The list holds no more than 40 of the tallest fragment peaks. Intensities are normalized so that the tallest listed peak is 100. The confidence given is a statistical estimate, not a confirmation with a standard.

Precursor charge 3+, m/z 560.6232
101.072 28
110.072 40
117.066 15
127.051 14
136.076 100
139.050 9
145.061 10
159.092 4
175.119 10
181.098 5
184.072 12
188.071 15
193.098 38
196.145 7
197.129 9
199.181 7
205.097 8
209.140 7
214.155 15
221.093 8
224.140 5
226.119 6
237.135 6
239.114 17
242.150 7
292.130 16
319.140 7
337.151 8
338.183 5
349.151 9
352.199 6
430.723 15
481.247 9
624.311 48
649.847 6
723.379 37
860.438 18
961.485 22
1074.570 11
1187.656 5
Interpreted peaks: y1 (175.119), y5 (624.311), y6 (723.379), y7 (860.438), y7++ (430.723), y8 (961.485), y8++ (481.247), y9 (1074.570), y10 (1187.656), b2 (145.061), y11-NH3++ (649.847), b2-H2O (127.051), b3-H2O (184.072), a2 (117.066), int GY-CO (193.098), int HV-CO (209.140), int QI-CO (214.155), int GY (221.093), int HV (237.135), int TH (239.114), int QI (242.150), int YQ (292.130), int THV (338.183), int GYQ (349.151), int ITH (352.199), Imm-Q (101.072), Imm-H (110.072), Imm-Y (136.076)
Suggested sequence: GSGYQIITHVGYQTR
How sure: 99%
Mods: none | Elemental formula: C74H114N22O23 | Precursor error: +3.0 ppm | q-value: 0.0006 | Neutral mass: 1678.848 Da | Stretches of unproven order: G1-S2, G3-Q5, G11-T14

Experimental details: For digestion, trypsin was used. Instrument = Q Exactive.